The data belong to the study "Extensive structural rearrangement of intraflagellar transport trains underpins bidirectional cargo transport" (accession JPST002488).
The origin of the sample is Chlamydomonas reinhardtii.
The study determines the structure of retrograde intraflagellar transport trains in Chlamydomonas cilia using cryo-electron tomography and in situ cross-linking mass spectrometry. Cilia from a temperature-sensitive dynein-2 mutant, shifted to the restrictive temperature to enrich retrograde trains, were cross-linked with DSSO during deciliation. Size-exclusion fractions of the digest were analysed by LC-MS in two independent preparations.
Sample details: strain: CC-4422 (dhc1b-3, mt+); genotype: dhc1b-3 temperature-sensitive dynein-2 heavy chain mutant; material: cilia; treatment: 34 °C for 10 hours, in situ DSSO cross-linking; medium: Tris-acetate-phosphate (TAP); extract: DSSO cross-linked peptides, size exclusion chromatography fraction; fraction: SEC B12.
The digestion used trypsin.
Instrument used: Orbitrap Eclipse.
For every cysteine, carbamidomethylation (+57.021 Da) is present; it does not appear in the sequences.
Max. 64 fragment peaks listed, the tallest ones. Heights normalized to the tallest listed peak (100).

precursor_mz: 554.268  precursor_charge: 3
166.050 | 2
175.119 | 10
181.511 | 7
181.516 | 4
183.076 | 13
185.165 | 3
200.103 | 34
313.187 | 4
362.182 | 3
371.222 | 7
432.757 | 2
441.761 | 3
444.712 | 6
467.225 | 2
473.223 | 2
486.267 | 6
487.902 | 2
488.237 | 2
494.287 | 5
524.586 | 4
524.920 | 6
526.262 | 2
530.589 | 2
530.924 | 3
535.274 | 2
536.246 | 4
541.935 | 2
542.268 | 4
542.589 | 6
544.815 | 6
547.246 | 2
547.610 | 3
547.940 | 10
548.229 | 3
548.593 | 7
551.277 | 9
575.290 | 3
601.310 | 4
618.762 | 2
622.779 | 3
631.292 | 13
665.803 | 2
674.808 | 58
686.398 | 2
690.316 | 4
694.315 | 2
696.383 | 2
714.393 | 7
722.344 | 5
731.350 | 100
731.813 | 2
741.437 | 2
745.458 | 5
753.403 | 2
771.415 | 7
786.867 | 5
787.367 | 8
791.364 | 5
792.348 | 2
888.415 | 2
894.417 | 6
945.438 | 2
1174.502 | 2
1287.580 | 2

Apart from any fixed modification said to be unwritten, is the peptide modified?
No, there is none to report.

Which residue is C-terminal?
Arginine (R).

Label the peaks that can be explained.
175.119 y1 +R, 486.267 y4 +PVD, 741.437 y6 +RV, 371.222 y6 2+, 551.277 y10 2+, 631.292 y11 2+ +C, 674.808 y12 2+ +S, 731.350 y13 2+ +L, 487.902 y13 3+, 530.589 y14 3+ +Q, 200.103 b2 +AQ, 313.187 b3 +L, 542.268 y10-H2O 2+, 622.779 y11-NH3 2+, 665.803 y12-H2O 2+, 722.344 y13-H2O 2+, 786.867 y14-NH3 2+, 183.076 b2-NH3, 548.593 precursor-NH3 3+, 488.237 y13 3+ 13C, 530.924 y14 3+ 13C, 787.367 y14-NH3 2+ 13C

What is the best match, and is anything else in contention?
AQLSCGGMDRVPVDR
Posterior probability: 99%
Runners-up: n/a